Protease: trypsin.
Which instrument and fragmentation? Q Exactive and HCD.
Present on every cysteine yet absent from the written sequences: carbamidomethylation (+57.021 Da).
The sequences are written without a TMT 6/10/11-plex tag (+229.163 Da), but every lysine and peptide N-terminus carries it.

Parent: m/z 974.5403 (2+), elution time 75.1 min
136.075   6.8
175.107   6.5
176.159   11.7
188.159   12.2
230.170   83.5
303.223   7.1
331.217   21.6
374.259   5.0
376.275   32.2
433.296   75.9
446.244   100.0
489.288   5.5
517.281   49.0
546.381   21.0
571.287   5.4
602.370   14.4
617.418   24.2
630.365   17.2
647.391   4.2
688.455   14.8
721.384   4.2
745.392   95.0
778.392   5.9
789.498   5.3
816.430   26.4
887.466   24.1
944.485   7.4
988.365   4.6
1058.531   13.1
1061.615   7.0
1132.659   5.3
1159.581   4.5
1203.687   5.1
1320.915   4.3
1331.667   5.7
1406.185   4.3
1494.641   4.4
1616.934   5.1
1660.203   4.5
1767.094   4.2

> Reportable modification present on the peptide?
No modifications to list.

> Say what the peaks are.
230.170 -> cleaved tag | 303.223 -> a1 | 331.217 -> b1 | 376.275 -> y1 | 433.296 -> y2 | 446.244 -> b2 | 489.288 -> a3 | 517.281 -> b3 | 546.381 -> y3 | 602.370 -> a4 | 617.418 -> y4 | 630.365 -> b4 | 688.455 -> y5 | 745.392 -> b5 | 789.498 -> y6 | 816.430 -> b6 | 887.466 -> b7 | 944.485 -> b8 | 1058.531 -> b9 | 1061.615 -> y9 | 1132.659 -> y10 | 1159.581 -> b10 | 1203.687 -> y11 | 1331.667 -> b12

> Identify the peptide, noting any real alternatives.
TDALDAAGNTTAAIGK (confidence 0.99)

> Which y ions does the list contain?
y1, y2, y3, y4, y5, y6, y9, y10 and y11.